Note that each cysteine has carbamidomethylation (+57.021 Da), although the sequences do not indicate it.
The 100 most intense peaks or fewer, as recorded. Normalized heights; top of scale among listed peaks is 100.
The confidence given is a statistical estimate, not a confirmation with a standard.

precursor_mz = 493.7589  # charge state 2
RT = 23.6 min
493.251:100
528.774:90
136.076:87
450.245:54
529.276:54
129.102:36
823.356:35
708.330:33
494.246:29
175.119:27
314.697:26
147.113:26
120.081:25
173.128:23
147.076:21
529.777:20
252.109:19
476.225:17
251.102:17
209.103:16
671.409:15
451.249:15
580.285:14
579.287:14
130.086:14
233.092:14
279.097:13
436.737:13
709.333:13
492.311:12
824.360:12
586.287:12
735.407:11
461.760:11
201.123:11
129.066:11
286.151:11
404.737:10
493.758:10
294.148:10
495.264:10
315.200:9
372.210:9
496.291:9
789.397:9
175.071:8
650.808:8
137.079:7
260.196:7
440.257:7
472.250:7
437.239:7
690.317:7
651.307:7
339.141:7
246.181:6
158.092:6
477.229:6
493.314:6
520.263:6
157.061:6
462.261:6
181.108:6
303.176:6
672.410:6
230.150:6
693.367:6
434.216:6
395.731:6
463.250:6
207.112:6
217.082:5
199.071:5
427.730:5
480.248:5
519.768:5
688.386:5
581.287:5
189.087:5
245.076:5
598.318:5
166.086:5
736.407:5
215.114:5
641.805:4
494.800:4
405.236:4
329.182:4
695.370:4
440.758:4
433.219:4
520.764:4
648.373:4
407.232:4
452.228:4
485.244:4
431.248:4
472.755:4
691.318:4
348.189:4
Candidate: [Carbamyl]-AHSIQIM[Oxidation]K
Est. probability: 0.40
Other contenders: anything else (confidence 0.60)
Observed mass: 985.503 Da
Fragment ions: 129.102 y1-H2O+, 130.086 y1-NH3+, 147.113 y1+, 230.150 y2-CH4SO+, 252.109 b2+, 294.148 y2+, 339.141 b3+, 404.737 y7-CH4SO++, 405.236 y7-CH4SO++ iso1, 407.232 y3+, 427.730 y7-H2O++, 434.216 b4-H2O+, 436.737 y7++, 437.239 y7++ iso1, 452.228 b4+, 461.760 parent-CH4SO++, 462.261 parent-CH4SO++ iso1, 485.244 parent-NH3++, 493.758 parent++, 580.285 b5+, 581.287 b5+ iso1, 648.373 y5+, 671.409 y6-CH4SO+, 672.410 y6-CH4SO+ iso1, 693.367 b6+, 735.407 y6+, 736.407 y6+ iso1

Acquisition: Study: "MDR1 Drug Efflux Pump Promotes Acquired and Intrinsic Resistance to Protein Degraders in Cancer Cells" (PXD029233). This sample is of Homo sapiens origin. The sample: strain: SUM159; material: cancer cells; resistance: MZ1-resistant; extract: total proteome. Peptides were produced with trypsin as the protease. The peptide ions were fragmented by HCD.